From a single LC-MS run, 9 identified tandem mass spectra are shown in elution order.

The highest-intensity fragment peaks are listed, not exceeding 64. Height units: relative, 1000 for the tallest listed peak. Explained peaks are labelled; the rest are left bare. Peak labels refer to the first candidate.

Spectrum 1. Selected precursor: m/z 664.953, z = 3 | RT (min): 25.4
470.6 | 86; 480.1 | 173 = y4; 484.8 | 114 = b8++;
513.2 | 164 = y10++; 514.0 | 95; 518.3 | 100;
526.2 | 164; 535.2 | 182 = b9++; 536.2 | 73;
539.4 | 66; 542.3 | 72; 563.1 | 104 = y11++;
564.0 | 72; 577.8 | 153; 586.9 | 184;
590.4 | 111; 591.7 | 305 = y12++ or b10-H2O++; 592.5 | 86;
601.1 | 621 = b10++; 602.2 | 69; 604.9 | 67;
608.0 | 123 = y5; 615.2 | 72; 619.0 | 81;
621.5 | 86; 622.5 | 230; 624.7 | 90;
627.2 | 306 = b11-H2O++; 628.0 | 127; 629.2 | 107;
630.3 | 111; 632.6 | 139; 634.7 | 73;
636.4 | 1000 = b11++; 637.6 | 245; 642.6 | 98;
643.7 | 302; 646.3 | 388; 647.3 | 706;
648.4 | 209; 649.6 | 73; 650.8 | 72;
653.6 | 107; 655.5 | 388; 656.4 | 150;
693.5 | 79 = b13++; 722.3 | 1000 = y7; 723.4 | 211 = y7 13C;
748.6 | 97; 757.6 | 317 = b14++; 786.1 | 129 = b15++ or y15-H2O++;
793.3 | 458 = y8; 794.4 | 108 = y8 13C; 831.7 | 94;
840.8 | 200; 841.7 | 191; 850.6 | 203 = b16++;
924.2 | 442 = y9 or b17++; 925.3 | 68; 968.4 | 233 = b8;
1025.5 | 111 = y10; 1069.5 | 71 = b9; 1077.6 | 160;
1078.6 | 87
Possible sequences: {"TM(+15.99)RDEYGVTMAGGQGEM(+15.99)K": "near certain"}

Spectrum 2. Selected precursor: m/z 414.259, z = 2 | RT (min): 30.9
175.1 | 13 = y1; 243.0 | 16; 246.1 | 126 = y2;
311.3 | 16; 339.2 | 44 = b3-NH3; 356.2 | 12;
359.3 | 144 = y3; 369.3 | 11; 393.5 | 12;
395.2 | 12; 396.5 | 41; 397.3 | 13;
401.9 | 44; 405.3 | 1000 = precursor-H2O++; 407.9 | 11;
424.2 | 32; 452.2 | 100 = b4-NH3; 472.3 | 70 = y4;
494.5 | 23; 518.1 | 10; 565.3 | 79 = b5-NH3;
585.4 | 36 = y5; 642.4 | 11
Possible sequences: {"QNLLLAR": "very likely"}

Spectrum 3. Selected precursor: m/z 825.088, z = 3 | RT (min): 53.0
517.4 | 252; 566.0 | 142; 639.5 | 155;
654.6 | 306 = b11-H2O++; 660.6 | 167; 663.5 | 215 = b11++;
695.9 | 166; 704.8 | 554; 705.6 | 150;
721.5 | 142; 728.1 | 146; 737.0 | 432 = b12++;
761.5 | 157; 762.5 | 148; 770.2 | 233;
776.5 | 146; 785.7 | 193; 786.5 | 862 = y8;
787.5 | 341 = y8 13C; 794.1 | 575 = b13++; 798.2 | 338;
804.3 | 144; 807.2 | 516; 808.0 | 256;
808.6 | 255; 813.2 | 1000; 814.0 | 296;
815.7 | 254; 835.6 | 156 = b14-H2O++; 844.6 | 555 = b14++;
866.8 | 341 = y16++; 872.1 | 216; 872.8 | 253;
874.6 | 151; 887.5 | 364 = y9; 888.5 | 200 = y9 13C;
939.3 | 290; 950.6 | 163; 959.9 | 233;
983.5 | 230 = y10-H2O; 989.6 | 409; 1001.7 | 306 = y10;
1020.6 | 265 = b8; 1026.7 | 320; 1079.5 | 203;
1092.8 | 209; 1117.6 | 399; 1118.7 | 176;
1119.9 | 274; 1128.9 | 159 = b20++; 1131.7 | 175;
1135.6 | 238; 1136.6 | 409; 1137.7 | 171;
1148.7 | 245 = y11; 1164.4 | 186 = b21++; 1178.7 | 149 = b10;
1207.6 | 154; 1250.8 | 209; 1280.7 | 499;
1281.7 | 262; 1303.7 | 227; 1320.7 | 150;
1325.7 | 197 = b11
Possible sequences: {"LVRPYLYDASM(+15.99)FNTPSAEIAAK": "very likely"}

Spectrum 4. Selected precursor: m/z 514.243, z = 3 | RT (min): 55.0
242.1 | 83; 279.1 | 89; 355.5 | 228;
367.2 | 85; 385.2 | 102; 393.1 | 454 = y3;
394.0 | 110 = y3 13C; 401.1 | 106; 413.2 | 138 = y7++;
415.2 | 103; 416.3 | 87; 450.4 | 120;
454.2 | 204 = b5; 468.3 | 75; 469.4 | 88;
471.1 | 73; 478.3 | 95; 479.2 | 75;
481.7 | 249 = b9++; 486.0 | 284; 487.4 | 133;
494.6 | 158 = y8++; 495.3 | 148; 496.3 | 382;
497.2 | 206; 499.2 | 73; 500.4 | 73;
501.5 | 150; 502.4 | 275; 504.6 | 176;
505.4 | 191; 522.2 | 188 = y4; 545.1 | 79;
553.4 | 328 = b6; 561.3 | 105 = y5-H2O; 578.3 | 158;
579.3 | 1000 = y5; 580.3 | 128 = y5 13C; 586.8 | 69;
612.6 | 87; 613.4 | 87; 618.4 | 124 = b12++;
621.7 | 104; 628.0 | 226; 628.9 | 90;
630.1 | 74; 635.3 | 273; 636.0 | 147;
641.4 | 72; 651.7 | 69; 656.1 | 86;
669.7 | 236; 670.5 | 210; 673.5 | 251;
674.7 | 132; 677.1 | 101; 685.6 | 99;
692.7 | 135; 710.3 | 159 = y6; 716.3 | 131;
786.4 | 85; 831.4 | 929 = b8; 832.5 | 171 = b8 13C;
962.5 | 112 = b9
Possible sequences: {"TPAAIVYDMGESMR": "near certain"}

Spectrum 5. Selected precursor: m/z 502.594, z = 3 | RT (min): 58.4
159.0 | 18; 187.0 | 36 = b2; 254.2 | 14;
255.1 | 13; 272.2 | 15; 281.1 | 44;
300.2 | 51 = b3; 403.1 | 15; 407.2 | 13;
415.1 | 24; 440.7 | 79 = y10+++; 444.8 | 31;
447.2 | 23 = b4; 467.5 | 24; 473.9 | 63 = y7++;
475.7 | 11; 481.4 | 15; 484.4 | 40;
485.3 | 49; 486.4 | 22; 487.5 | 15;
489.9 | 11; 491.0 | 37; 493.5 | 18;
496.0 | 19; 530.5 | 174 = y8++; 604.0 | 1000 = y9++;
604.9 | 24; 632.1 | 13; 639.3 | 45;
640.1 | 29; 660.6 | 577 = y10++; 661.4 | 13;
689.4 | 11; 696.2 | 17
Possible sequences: {"DAIFIDKFM(+15.99)VYK": "near certain"}

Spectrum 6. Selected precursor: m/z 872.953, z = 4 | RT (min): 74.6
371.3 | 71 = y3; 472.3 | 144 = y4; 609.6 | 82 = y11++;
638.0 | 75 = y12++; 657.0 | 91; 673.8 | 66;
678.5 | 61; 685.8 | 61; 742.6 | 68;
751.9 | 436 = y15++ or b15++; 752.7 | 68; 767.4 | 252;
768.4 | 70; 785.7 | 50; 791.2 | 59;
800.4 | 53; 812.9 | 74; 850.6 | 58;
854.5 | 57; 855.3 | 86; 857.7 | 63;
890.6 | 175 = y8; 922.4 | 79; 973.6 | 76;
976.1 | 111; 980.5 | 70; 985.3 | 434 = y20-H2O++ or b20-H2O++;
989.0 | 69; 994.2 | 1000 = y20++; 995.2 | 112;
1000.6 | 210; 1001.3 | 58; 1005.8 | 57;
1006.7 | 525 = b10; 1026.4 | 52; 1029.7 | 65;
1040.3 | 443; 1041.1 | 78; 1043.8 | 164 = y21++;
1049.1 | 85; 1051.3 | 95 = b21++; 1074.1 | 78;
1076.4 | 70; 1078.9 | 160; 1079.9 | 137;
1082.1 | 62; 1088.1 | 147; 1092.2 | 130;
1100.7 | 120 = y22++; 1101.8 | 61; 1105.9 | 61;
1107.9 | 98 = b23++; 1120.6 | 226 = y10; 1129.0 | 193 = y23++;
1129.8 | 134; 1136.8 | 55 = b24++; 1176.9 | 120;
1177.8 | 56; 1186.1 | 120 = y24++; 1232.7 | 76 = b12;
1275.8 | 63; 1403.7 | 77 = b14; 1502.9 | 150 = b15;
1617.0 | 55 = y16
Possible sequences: {"NIVFSGAETSILGNVPTATDLGGGPTEFGTLTPVR": "very likely"}

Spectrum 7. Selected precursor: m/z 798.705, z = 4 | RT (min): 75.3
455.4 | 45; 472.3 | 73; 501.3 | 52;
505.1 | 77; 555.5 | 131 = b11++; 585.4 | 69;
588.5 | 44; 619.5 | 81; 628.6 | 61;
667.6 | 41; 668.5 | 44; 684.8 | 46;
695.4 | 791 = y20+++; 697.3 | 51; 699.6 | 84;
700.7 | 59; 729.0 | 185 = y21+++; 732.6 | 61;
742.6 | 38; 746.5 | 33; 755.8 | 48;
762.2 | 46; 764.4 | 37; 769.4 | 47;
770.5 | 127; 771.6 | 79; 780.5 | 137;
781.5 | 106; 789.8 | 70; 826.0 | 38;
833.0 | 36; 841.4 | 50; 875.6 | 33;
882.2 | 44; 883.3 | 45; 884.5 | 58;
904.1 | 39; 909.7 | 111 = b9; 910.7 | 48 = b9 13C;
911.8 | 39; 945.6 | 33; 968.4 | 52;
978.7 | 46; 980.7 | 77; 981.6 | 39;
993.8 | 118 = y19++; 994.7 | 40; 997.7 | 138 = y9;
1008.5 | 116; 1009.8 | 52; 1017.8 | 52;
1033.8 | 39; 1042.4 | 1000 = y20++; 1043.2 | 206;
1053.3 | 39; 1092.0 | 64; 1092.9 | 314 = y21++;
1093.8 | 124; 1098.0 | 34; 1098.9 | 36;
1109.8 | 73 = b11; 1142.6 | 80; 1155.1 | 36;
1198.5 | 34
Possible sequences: {"IAGVQDIVLVTPPDASGHVNPNILVIADLLK": "very likely"}

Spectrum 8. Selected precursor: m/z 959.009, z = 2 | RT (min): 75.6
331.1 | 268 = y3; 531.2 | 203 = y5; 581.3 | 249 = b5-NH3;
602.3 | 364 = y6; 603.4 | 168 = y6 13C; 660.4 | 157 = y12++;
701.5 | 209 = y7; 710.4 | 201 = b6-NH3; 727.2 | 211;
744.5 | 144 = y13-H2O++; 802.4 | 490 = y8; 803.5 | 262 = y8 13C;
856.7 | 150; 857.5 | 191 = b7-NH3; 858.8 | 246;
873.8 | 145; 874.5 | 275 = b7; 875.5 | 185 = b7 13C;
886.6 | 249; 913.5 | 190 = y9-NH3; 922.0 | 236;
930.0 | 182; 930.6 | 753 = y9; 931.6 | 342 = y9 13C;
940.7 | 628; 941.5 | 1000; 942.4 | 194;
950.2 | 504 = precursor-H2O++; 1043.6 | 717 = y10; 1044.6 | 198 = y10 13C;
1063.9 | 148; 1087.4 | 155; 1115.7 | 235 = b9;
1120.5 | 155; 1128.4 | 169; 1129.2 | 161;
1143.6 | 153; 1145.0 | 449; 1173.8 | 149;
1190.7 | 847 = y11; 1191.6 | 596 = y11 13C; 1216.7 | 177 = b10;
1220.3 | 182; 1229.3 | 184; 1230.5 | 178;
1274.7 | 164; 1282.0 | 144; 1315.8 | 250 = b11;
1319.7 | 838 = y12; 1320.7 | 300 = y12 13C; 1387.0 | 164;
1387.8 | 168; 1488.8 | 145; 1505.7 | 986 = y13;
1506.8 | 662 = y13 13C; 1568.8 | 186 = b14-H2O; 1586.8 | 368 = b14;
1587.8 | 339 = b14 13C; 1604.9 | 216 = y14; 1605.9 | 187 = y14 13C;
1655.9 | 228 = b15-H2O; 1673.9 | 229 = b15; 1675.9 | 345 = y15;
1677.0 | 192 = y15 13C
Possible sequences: {"QIAVWEFLQTVAEASPK": "near certain"}

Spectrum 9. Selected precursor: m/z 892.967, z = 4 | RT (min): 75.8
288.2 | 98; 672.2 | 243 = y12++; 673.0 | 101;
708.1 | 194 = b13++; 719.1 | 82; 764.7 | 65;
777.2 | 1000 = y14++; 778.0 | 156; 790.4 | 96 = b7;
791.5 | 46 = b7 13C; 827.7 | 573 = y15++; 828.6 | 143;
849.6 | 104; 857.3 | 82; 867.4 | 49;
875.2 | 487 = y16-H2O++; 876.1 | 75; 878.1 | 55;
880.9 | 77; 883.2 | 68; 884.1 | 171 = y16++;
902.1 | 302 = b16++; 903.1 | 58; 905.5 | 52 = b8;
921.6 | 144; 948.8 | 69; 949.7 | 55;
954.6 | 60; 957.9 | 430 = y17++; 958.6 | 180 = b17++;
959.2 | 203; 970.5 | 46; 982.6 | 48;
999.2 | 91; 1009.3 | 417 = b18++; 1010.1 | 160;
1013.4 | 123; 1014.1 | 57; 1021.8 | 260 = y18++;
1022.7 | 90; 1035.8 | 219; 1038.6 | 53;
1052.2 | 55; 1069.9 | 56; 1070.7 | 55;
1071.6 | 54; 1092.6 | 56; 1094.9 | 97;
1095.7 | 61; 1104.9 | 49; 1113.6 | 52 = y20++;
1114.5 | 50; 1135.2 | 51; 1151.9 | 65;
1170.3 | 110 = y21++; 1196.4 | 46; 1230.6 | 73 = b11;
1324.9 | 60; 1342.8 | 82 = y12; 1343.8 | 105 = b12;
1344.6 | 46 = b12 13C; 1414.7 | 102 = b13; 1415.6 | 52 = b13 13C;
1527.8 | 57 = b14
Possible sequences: {"FEAVDEVDPDIIALQFLTPIPGSPIWEEATKK": "very likely"}

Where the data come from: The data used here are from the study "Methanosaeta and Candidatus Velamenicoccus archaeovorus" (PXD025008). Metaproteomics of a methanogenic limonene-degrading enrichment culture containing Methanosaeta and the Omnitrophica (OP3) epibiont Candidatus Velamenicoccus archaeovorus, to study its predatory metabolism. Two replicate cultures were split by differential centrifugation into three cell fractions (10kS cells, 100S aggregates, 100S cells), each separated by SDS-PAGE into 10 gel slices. Digested with trypsin. Instrument: LTQ Orbitrap Velos; fragmentation: CID. Low-resolution MS/MS; allow 0.5 m/z on fragment masses.